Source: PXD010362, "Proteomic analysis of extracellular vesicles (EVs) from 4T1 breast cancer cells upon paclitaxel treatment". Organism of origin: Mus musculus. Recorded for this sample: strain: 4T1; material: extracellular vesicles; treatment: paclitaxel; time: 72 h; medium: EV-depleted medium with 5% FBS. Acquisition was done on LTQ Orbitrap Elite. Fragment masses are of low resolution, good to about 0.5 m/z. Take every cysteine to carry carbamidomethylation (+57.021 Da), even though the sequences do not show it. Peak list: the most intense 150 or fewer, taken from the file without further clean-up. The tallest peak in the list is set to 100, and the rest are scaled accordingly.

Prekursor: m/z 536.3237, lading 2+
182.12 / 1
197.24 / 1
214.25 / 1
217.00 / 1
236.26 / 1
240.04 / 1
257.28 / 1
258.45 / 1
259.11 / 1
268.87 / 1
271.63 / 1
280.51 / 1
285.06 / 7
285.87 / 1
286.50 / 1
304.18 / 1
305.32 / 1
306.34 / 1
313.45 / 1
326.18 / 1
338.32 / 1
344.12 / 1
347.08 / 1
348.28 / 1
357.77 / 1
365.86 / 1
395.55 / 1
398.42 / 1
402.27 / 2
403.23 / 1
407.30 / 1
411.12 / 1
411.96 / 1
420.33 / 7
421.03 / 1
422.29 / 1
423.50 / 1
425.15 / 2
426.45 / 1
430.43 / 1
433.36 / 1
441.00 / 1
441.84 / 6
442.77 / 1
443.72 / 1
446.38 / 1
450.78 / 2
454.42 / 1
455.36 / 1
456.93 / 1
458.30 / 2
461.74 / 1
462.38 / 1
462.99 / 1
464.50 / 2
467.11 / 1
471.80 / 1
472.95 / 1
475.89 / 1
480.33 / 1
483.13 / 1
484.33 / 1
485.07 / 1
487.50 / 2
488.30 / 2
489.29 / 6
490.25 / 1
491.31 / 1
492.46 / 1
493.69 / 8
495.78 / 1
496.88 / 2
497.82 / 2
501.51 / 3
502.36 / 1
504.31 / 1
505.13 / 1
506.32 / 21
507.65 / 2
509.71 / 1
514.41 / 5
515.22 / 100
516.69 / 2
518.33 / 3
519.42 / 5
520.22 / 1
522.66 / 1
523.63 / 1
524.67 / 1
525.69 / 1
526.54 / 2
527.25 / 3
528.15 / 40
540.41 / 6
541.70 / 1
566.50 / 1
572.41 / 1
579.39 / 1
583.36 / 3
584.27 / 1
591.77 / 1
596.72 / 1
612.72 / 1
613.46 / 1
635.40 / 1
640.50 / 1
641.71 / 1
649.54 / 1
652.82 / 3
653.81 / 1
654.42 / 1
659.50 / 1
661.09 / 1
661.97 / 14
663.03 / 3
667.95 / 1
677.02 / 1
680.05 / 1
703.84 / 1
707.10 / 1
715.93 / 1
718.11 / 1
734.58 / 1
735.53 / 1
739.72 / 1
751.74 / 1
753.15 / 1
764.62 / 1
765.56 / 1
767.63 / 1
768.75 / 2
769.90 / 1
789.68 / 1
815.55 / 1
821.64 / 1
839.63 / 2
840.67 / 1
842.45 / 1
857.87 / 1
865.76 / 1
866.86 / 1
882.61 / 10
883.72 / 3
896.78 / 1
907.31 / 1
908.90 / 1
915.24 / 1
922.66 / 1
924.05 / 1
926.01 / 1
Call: no reliable match
Neutral mass: 1070.633 Da